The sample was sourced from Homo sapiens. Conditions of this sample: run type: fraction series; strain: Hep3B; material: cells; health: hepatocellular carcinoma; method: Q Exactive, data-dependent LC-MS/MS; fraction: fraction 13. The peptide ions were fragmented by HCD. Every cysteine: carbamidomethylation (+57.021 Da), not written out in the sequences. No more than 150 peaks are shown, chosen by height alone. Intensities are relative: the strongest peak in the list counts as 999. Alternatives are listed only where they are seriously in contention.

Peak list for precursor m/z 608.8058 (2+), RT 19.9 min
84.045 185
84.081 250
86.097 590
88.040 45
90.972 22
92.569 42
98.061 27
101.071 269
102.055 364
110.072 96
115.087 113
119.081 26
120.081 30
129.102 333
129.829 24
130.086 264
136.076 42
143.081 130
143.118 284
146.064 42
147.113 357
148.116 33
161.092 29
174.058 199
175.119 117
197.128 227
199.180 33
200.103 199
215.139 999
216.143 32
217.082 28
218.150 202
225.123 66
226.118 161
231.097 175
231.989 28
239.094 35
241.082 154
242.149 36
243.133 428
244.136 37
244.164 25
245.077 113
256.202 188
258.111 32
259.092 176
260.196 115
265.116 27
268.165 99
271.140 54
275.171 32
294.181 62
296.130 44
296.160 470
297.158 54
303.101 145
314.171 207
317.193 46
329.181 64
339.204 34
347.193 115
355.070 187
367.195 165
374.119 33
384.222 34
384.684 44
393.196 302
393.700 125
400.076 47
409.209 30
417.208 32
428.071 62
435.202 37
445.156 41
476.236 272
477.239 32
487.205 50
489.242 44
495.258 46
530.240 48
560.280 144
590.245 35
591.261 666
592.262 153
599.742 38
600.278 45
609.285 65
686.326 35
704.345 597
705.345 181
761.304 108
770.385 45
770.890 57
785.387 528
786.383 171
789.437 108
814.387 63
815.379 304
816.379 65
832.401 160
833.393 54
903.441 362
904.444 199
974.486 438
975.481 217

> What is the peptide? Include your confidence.
ELAAQLN[Deamidated]EEAK
Match confidence: confident, 99%
Runners-up: none

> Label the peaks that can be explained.
215.139 a2; 591.261 y5; 704.345 y6; 86.097 L/I immonium; 296.160 b3-H2O; 974.486 y9; 243.133 b2; 102.055 a1; 903.441 y8; 147.113 y1; 129.102 y1-H2O; 815.379 y7-NH3; 476.236 y4; 101.071 Q immonium; 130.086 y1-NH3; 84.081 K-NH3 immonium; 975.481 y9 13C; 314.171 b3; 218.150 y2; 904.444 y8 13C; 200.103 int(AQ); 84.045 E-H2O immonium; 705.345 y6 13C; 259.092 int(EE); 231.097 int(EE-CO); 367.195 b4-H2O; 832.401 y7; 241.082 int(EE-H2O); 592.262 y5 13C; 143.081 int(AA); 347.193 y3; 245.077 int(N[Deamidated]E); 115.087 int(AA-CO); 225.123 b2-H2O; 816.379 y7-NH3 13C; 329.181 y3-H2O; 814.387 y7-H2O; 271.140 int(AAQ); 487.205 int(LN[Deamidated]EE); 495.258 b5-H2O; 445.156 int(N[Deamidated]EEA); 244.136 b2 13C; 242.149 int(QL); 384.222 int(LAAQ); 374.119 int(N[Deamidated]EE); 148.116 y1 13C; 477.239 y4 13C; 216.143 a2 13C; 217.082 int(N[Deamidated]E-CO)